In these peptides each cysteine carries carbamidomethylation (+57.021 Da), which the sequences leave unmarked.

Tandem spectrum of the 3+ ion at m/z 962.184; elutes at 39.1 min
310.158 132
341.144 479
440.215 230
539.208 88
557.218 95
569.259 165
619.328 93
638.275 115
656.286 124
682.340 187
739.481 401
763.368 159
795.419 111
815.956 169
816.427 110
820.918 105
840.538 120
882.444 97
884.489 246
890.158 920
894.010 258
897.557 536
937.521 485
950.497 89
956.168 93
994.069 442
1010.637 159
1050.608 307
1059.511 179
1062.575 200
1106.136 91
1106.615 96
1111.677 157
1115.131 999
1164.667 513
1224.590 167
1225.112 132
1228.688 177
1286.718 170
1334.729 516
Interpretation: SEPDQVEILSGVFEDKTLGTPIAAIVR
Conf.: 0.50
Close rivals: SEPDQVELLSGVFEDKTLGTPIAAIVR, probability 0.50
Leucine and isoleucine cannot be told apart here.
Precursor neutral mass: 2883.530 Da
Interpreted peaks for the first candidate: 1115.131: y21(2+) | 890.158: y25(3+) | 897.557: y9 | 1334.729: y25(2+) | 1164.667: y22(2+) | 937.521: y18(2+) | 341.144: int PDQ | 994.069: y19(2+) | 739.481: y7 | 1050.608: y20(2+) | 894.010: y17(2+) | 440.215: int PDQV | 682.340: int PDQVEI | 1228.688: y23(2+) | 815.956: y15(2+) | 569.259: int PDQVE | 1010.637: y10 | 1111.677: y11 | 656.286: b6 | 840.538: y8 | 638.275: b6-H2O | 1106.615: y21-NH3(2+) | 557.218: b5 | 956.168: prec-H2O(3+) | 1106.136: y21-H2O(2+) | 539.208: b5-H2O

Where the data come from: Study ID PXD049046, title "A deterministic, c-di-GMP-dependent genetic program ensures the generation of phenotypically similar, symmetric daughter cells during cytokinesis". Sample organism: Myxococcus xanthus. Recorded for this sample: material: cells; treatment: biotin 100 µM and cephalexin 35 µg/ml; time: 4 h; medium: 1% CTT liquid medium; extract: streptavidin enrichment of biotinylated proteins, on-bead tryptic digest. Proteins were digested with trypsin. Fragment spectra were generated by HCD and measured on Orbitrap Exploris 480.